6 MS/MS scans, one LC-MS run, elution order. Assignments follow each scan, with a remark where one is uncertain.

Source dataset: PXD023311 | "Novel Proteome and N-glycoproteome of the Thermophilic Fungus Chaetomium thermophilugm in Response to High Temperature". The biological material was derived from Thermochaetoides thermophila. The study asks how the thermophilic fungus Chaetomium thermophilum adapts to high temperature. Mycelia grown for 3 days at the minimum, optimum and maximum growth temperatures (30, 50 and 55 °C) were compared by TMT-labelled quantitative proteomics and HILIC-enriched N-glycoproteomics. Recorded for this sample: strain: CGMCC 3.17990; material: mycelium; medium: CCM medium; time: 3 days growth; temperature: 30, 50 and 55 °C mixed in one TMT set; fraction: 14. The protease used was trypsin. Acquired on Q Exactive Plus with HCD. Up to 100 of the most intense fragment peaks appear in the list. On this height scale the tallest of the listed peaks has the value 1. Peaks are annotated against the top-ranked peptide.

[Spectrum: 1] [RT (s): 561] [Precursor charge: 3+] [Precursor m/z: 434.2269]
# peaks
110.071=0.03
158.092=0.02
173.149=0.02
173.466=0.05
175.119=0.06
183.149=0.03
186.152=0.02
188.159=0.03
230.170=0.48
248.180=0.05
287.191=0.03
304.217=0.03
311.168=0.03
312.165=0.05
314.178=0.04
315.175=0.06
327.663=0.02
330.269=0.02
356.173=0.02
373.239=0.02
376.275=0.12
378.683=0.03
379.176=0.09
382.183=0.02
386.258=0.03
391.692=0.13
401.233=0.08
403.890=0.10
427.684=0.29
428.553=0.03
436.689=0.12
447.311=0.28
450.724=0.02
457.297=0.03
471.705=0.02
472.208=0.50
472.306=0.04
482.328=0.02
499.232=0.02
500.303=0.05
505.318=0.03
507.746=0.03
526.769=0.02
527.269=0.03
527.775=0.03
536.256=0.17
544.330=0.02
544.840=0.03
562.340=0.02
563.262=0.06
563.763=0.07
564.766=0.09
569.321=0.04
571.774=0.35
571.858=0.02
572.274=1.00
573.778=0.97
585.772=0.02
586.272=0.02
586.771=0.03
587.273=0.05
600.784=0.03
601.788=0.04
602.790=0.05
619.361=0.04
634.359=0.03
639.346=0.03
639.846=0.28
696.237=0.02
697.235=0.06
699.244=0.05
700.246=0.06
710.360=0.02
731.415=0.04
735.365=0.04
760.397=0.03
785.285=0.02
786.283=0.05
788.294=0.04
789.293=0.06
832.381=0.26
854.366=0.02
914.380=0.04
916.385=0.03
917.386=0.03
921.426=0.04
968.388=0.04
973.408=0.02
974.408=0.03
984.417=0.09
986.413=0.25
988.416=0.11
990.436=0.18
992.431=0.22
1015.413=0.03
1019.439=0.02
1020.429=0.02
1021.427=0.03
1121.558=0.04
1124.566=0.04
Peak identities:
230.170: tag ion
287.191: b1
312.165: y4-H2O++
373.239: a2
376.275: y1
401.233: b2
428.553: precursor-NH3+++
447.311: y2
450.724: y6++
472.306: a3
499.232: y7-NH3++
500.303: b3
507.746: y7++
854.366: b6
Candidate sequences:
- [TMT6plex]-GNVC[Carbamidomethyl]GDAK[TMT6plex] + a sodium ion in place of a proton (+21.982 Da) (site open)	40%
- other	60%

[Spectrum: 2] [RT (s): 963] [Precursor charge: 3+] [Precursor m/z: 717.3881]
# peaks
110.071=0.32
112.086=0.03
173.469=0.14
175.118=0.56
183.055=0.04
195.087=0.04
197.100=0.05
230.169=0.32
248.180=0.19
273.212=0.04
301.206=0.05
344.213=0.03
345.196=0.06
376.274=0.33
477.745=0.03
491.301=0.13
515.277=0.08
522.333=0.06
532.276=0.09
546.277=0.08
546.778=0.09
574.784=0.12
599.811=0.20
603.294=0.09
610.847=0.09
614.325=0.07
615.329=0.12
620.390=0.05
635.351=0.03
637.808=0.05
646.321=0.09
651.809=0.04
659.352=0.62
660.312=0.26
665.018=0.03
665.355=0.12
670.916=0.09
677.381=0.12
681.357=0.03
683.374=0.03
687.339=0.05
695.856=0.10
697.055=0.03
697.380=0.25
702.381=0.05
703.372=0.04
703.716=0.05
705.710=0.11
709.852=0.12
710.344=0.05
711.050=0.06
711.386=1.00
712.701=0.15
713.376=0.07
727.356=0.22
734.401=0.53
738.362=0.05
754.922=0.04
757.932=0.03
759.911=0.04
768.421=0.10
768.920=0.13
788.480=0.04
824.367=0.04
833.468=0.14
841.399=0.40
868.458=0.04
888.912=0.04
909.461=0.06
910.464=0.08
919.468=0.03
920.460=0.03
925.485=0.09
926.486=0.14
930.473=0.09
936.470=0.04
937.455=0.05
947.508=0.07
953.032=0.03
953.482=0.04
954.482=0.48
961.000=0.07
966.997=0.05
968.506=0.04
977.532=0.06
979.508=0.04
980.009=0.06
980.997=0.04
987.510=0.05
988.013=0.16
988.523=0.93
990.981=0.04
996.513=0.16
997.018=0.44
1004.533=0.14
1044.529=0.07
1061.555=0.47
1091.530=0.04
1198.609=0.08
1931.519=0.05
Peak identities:
112.086: imm(R-NH3)
175.118: y1
197.100: y3-H2O++
230.169: tag ion
273.212: a1
301.206: b1
610.847: y8++
615.329: b4
711.386: precursor-H2O+++
757.932: b10++
759.911: y11-NH3++
768.421: y11++
768.920: y11++ 13C
868.458: y13++
925.485: y14++
930.473: b7
979.508: b14-H2O++
980.009: b14-NH3++
988.523: b14++
1044.529: b8
Candidate sequences:
- [TMT6plex]-ANAESVENIK[TMT6plex]PQVDR with a sodium ion in place of a proton (+21.982 Da) (unlocalised)	90%
Protein match: Adenosylhomocysteinase (CTHT_0031560, G0S4M7)

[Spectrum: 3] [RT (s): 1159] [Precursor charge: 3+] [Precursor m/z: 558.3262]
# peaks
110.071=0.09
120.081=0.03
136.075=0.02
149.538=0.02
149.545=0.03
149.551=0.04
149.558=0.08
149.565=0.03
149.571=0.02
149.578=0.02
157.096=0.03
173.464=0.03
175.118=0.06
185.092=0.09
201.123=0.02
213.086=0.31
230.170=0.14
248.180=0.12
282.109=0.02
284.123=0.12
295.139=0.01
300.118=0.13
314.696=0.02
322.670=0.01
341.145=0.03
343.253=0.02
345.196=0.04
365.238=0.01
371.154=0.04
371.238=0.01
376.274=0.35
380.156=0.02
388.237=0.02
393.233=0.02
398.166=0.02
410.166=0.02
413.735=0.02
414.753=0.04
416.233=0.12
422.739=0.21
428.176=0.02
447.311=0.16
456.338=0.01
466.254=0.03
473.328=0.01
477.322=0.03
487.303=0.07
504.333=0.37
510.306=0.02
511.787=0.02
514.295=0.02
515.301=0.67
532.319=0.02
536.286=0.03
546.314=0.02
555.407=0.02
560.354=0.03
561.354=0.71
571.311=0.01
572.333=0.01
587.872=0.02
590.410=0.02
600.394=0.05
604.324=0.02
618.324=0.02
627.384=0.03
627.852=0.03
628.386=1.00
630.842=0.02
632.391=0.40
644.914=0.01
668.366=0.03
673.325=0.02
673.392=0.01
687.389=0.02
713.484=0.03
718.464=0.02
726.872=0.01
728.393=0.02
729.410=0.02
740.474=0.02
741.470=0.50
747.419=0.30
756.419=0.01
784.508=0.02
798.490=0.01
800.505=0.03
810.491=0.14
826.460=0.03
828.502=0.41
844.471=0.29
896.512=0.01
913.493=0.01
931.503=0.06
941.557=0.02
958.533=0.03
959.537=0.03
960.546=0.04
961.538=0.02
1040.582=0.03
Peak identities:
157.096: internal SP-CO
185.092: internal SP
201.123: internal IS
213.086: internal PD
230.170: tag ion
282.109: internal SPD-H2O
284.123: internal PDA
300.118: internal SPD
341.145: internal PDAG
345.196: b1
371.154: internal SPDA
376.274: y1
388.237: a2
398.166: internal PDAGG
413.735: y7-H2O++
416.233: b2
422.739: y7++
447.311: y2
466.254: y8++
487.303: a3
504.333: y3
515.301: b3
561.354: y4
600.394: a4
628.386: b4
632.391: y5
729.410: y6-H2O
741.470: b5
747.419: y6
800.505: a6
810.491: b6-H2O
826.460: y7-H2O
828.502: b6
844.471: y7
913.493: y8-H2O
931.503: y8
1040.582: b8
Candidate sequences:
- [TMT6plex]-DAVIISPDAGGAK[TMT6plex] picked at isotope +1	99%
Modifications: a TMT 6/10/11-plex tag on the N-terminus and a TMT 6/10/11-plex tag on K13; Molecular formula: C68[13C]8H128N16[15N]2O23; Matched intensity: 81%; Backbone bonds with an ion: 12 of 12; Protein match: ribose-phosphate diphosphokinase (CTHT_0004740, G0RXY6)

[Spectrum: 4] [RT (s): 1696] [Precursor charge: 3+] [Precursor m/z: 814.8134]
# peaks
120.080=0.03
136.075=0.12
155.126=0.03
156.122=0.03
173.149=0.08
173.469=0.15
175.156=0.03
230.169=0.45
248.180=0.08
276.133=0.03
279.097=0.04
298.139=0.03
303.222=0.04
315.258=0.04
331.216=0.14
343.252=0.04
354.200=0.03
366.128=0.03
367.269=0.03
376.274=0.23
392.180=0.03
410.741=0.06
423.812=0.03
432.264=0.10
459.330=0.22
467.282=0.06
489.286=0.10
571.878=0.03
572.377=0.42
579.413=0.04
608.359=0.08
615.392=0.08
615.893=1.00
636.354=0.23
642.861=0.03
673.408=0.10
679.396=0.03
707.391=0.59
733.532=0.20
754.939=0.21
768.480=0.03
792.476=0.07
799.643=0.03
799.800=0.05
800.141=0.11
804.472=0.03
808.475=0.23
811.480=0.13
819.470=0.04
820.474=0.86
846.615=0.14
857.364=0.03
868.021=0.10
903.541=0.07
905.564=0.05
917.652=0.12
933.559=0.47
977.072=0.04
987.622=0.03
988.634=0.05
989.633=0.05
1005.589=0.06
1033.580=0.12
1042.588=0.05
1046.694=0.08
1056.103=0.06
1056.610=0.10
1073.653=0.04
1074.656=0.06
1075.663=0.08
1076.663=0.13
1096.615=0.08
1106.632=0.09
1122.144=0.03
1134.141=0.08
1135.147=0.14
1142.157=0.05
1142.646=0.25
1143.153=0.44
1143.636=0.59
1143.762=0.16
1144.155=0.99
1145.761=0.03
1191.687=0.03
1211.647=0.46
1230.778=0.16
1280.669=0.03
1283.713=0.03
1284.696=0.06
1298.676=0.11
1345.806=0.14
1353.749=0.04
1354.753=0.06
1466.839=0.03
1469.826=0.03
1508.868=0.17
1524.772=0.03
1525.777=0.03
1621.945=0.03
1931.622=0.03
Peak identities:
120.080: imm(F)
136.075: imm(Y)
230.169: tag ion
276.133: internal GFA
279.097: internal YD
298.139: internal PEA
303.222: a1
331.216: b1
366.128: internal YDS
367.269: y2++
376.274: y1
392.180: internal IYD
423.812: y3++
432.264: b2
459.330: y4++
489.286: b3
572.377: y6++
608.359: a4
615.893: y7++
636.354: b4
673.408: y8++
679.396: a5
707.391: b5
733.532: y2
754.939: y9++
768.480: internal PEALK[TMT6plex]
792.476: a6
808.475: precursor-H2O+++
811.480: y10++
820.474: b6
846.615: y3
868.021: y11++
903.541: y12++
905.564: a7
917.652: y4
933.559: b7
977.072: y13++
1005.589: y14++
1033.580: b15++
1046.694: y5
1056.103: y15++
1056.610: y15++ 13C
1096.615: b8
1211.647: b9
1230.778: y7
1280.669: b10-H2O
1298.676: b10
1345.806: y8
1508.868: y9
1524.772: b12
1525.777: b12 13C
1621.945: y10
Candidate sequences:
- [TMT6plex]-TTGFALIYDSPEALK[TMT6plex]K[TMT6plex] picked at isotope +1	99%
Modifications: a TMT 6/10/11-plex tag on the N-terminus, a TMT 6/10/11-plex tag on K15 and a TMT 6/10/11-plex tag on K16; Molecular formula: C105[13C]12H188N21[15N]3O31; Matched intensity: 64%; Backbone bonds with an ion: 15 of 15; Protein match: Small ribosomal subunit protein eS24 (CTHT_0041970.2, P0CU28)

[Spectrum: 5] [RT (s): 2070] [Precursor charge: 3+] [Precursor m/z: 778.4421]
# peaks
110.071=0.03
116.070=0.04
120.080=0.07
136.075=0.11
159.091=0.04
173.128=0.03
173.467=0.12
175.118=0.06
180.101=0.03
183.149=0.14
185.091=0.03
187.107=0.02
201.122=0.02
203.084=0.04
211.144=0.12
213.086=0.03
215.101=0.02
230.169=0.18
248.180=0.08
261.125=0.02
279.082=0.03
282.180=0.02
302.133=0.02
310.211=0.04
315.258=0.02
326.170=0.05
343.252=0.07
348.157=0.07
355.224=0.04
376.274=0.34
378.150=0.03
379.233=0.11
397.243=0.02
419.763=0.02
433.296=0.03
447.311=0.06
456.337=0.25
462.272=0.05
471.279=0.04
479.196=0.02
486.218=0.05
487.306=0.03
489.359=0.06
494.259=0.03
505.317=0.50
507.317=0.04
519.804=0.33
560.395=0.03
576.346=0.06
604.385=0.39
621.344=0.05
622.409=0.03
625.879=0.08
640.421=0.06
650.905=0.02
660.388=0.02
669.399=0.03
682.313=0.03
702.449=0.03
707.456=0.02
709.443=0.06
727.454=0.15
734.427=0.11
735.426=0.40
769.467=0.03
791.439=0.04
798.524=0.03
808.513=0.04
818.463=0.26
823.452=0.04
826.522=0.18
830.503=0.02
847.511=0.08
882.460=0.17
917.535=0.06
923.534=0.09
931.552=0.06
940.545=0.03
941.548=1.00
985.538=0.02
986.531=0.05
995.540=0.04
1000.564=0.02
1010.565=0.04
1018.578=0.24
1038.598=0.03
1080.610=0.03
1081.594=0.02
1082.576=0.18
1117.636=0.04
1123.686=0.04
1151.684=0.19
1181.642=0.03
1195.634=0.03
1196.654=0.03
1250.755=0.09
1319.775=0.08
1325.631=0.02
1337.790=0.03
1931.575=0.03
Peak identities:
173.128: internal SL-CO
183.149: internal LP-CO
185.091: internal PS
187.107: internal SV
201.122: internal SL
211.144: internal LP
213.086: internal DP
215.101: internal VD
230.169: tag ion
261.125: internal LM[Oxidation]
279.082: internal M[Oxidation]M
302.133: internal SVD
310.211: internal PLV
315.258: a1
326.170: internal DPL
343.252: b1
348.157: internal SLM[Oxidation]
376.274: y1
378.150: internal M[Oxidation]MV
397.243: internal PLVS
456.337: b2
479.196: internal SLM[Oxidation]M
486.218: internal PSSVD
487.306: y2-H2O
505.317: y2
604.385: y3
622.409: b4-H2O
640.421: b4
709.443: b5-H2O
727.454: b5
735.426: y4
798.524: a6
808.513: b6-H2O
818.463: y5-CH4SO
826.522: b6
882.460: y5
923.534: b7-H2O
931.552: y6-CH4SO
941.548: b7
986.531: y16-H2O++
995.540: y6
1018.578: y7-CH4SO
1038.598: b8
1082.576: y7
1123.686: a9
1151.684: b9
1181.642: y8
1250.755: b10
1319.775: b11-H2O
1337.790: b11
Candidate sequences:
- [TMT6plex]-ILPSSVDPLVSLM[Oxidation]MVEK[TMT6plex] picked at isotope +1	90%
Modifications: a TMT 6/10/11-plex tag on the N-terminus, oxidation on M13 and a TMT 6/10/11-plex tag on K17; Molecular formula: C99[13C]8H184N20[15N]2O30S2; Matched intensity: 71%; Backbone bonds with an ion: 15 of 16; Protein match: 26S proteasome regulatory subunit 8 homolog (CTHT_0007690, G0RYS1)

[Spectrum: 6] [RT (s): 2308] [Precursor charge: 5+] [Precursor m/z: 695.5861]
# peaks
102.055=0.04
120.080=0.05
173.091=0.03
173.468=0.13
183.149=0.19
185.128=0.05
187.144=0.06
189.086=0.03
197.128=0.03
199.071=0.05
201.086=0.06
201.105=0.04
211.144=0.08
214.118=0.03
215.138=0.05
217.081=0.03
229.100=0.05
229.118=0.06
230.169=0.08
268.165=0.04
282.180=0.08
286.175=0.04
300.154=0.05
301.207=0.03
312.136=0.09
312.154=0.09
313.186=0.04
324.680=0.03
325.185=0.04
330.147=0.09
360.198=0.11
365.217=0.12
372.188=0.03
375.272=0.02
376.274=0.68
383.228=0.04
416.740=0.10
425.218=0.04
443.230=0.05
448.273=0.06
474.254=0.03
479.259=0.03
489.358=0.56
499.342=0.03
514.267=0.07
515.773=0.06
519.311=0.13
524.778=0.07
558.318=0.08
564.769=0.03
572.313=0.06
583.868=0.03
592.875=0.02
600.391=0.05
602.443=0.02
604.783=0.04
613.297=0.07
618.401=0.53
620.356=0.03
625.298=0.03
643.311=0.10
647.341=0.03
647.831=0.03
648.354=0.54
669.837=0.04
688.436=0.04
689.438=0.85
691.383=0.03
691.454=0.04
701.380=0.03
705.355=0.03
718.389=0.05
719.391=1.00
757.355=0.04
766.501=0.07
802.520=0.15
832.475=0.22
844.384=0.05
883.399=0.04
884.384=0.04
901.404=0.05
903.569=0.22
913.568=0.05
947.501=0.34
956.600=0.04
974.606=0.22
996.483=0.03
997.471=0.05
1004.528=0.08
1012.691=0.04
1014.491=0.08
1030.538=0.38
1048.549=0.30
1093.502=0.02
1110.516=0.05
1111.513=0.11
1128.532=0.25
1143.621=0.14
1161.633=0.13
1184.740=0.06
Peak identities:
102.055: imm(E)
120.080: imm(F)
173.091: internal AT
183.149: internal IP-CO
185.128: internal AL
187.144: internal TI-CO
189.086: internal DT-CO
197.128: internal TI-H2O
199.071: internal DT-H2O
201.086: internal AE
201.105: internal PM-CO
211.144: internal IP
215.138: internal TI
217.081: internal DT
229.100: internal PM
229.118: internal LD
230.169: tag ion
268.165: internal TLA-H2O
282.180: internal PIA
286.175: internal TLA
300.154: internal ALD
301.207: b1
312.136: internal PMT-H2O
325.185: internal LNP
330.147: internal PMT
372.188: internal NSGL
376.274: y1
383.228: internal PIAT
443.230: internal TIPM
448.273: b2
489.358: y2
514.267: internal PMTLA
519.311: b3
583.868: y9-H2O++
592.875: y9++
600.391: y3-H2O
618.401: y3
620.356: a4
643.311: internal PMTLAE
648.354: b4
689.438: y4
701.380: b5-H2O
719.391: b5
802.520: y5
832.475: b6
903.569: y6
947.501: b7
956.600: y7-H2O
974.606: y7
1030.538: b8-H2O
1048.549: b8
1143.621: b9-H2O
1161.633: b9
1184.740: y9
Candidate sequences:
- [TMT6plex]-AFAEALDTIPMTLAENSGLNPIATLAEIK[TMT6plex] picked at isotope +1	95%
Modifications: a TMT 6/10/11-plex tag on the N-terminus and a TMT 6/10/11-plex tag on K29; Molecular formula: C150[13C]8H260N34[15N]2O48S; Matched intensity: 77%; Backbone bonds with an ion: 17 of 28; Protein match: T-complex protein 1 subunit epsilon (CTHT_0044220, G0S918)